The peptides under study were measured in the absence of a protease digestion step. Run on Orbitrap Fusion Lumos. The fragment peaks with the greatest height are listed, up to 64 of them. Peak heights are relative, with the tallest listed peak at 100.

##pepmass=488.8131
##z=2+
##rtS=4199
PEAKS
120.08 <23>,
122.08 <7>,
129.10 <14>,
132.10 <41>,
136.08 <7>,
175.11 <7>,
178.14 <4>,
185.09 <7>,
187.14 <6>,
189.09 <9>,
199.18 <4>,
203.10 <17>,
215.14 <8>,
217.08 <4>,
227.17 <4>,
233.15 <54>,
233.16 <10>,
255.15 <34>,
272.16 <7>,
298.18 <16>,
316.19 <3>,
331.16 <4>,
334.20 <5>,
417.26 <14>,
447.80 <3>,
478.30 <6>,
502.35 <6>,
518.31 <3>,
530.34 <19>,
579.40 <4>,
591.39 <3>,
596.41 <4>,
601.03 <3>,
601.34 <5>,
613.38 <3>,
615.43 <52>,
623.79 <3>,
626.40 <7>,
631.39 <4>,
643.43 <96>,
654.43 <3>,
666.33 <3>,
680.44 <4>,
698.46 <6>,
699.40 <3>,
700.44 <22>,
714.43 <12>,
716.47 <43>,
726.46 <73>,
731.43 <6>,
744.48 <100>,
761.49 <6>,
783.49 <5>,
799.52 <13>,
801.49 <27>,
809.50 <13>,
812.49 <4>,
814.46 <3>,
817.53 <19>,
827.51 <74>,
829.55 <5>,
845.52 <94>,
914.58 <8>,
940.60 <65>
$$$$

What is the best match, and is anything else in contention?
#1 FLRLITTL	99%

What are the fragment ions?
132.10 is y1 | 233.15 is y2 | 334.20 is y3 | 829.55 is y7 | 417.26 is b3 | 530.34 is b4 | 643.43 is b5 | 744.48 is b6 | 845.52 is b7 | 215.14 is y2-H2O | 316.19 is y3-H2O | 698.46 is y6-H2O | 626.40 is b5-NH3 | 726.46 is b6-H2O | 827.51 is b7-H2O | 233.16 is a2 | 502.35 is a4 | 615.43 is a5 | 817.53 is a7 | 175.11 is internal TT-CO | 185.09 is internal TT-H2O | 199.18 is internal LI-CO | 203.10 is internal TT | 227.17 is internal LI | 120.08 is imm. F